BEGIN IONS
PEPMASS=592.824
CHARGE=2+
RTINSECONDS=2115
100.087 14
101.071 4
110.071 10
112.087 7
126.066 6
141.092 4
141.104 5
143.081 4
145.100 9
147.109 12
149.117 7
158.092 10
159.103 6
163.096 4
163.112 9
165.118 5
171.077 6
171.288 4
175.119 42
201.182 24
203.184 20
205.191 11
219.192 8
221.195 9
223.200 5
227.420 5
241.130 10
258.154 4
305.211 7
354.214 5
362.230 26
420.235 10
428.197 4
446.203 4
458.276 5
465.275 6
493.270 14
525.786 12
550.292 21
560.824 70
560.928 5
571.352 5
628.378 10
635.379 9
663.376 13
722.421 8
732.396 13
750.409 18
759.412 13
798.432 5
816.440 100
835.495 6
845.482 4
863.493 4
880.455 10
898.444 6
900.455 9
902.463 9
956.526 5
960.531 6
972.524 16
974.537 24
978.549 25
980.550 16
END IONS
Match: [+304.2054]-GMGLSLM[+15.9949]R - secure
Modified residues: an iTRAQ 8-plex tag on the N-terminus and oxidation on M7 | Chemical formula: C42[13C]7H89N14[15N]O14S2 | Calculated mass: 1183.6360 Da | Explained intensity: 39% | Bonds covered: 7 of 7 | Measured neutral mass: 1183.633 Da
Assigned peaks: 175.12 [y(1)] | 362.23 [b(1)] | 493.27 [b(2)] | 550.29 [b(3)] | 663.38 [b(4)] | 750.41 [b(5)] | 863.49 [b(6)] | 158.09 [y(1)-NH3] | 258.15 [y(2)-CH4SO] | 571.35 [y(5)-CH4SO] | 628.38 [y(6)-CH4SO] | 759.41 [y(7)-CH4SO] | 732.40 [b(5)-H2O] | 845.48 [b(6)-H2O] | 465.28 [a(2)] | 635.38 [a(4)] | 835.50 [a(6)] | 560.82 [precursor-CH4SO 2+] | 112.09 [R-NH3 immonium] | 305.21 [tag ion]

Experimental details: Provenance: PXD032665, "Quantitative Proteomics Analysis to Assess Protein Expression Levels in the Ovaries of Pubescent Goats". The sample is from Capra hircus. Sample conditions: strain: Anhui white goat; material: ovary; itraq mix: prepubertal and pubertal ovaries. The protein sample was treated with trypsin for digestion. Acquired on Q Exactive HF.